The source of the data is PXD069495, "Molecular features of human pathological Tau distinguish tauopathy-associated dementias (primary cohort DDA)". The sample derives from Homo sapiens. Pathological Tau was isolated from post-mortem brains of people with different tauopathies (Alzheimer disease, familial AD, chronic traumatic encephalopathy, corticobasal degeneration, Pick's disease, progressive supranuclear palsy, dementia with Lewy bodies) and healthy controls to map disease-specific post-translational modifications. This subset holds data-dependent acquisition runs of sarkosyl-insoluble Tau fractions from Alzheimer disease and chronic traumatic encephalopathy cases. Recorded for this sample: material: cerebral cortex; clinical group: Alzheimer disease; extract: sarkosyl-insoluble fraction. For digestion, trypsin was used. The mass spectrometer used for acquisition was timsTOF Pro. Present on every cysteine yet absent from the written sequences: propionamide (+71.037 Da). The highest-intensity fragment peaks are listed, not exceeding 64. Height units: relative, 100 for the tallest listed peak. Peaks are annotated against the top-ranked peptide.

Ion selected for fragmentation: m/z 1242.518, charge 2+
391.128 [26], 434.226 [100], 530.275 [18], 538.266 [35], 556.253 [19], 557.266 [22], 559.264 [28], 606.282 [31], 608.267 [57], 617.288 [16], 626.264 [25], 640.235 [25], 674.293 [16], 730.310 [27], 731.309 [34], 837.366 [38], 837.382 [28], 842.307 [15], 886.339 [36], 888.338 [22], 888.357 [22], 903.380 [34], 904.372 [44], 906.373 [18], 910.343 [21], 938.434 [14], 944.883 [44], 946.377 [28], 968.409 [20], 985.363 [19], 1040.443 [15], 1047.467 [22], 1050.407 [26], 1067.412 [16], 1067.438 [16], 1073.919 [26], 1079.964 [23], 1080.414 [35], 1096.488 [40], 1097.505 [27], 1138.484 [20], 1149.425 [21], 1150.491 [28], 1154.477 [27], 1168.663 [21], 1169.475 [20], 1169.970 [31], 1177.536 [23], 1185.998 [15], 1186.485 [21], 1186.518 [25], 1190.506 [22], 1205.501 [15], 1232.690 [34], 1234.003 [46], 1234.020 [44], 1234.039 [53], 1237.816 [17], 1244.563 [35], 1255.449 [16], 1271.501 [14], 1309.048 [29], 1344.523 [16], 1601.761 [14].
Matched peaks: y4 (434.226), y5 +C (608.267), y7 +TQ (837.382), y8 +T (938.434), y10 +GT (1096.488), y18++ (1080.414), b5 (556.253), b7 +SS (730.310), b8 +C (904.372), b9 +Y (1067.438), b6-NH3 (626.264), b8-H2O (886.339), b9-NH3 (1050.407), p-NH3++ (1234.003), CSE internal (391.128)
Hits:
1. NPLGCSSCYCFGTTTQCSEAK, confident
Mods: only the fixed ones; Molecular formula: C101H158N28O37S4; Matched intensity: 31%; Cleavages seen: 10 of 20; Species: Homo sapiens; Observed mass: 2483.021 Da; Stretches of unproven order: N1-L3, G4-C5, C10-F11, G12-T13, T15-Q16, S18-K21